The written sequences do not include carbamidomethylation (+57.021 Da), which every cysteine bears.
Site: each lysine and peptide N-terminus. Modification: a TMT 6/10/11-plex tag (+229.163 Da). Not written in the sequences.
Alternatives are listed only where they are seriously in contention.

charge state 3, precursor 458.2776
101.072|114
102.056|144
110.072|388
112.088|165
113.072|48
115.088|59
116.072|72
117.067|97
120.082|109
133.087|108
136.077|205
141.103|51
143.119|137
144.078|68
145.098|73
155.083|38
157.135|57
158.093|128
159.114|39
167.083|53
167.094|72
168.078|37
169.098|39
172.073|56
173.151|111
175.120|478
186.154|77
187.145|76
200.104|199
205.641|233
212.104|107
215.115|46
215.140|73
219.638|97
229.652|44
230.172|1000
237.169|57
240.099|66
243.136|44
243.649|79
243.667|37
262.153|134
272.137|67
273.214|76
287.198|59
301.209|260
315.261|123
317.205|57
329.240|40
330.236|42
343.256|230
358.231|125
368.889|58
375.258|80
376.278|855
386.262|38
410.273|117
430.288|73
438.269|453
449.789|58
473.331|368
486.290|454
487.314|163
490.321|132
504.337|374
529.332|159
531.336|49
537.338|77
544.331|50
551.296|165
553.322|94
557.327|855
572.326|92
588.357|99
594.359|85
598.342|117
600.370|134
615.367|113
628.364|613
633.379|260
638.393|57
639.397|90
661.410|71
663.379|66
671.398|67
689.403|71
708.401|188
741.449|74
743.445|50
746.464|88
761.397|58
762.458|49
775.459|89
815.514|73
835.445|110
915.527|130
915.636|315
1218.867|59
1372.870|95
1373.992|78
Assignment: SITGTPNPK
Confidence: 90%
Modified residues: only the fixed ones | Calculated monoisotopic mass: 1371.8128 Da | Bond coverage: 7 of 8 | Protein's organism: Cupriavidus necator
Ions assigned: 230.172 -> whole tag | 376.278 -> y1 | 473.331 -> y2 | 588.357 -> b4 | 430.288 -> b2 | 689.403 -> b5 | 661.410 -> a5 | 671.398 -> b5-H2O | 237.169 -> y2++ | 317.205 -> b1 | 531.336 -> b3

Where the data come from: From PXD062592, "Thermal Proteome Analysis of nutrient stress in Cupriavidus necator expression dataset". The sample was prepared from Cupriavidus necator H16. Cells lysed in urea or heated over a 30–100 °C gradient then lysed; tryptic digestion, TMT-10plex labelling for thermal profiling; nano-LC C18, 300 min gradient; Q Exactive positive mode, top-12 DDA HCD; MaxQuant search. Experimental condition: strain: H16; material: cells. Peptides were generated by digestion with trypsin. The spectra were recorded on Q Exactive. The software merged each recognised isotope cluster into one peak at charge 1.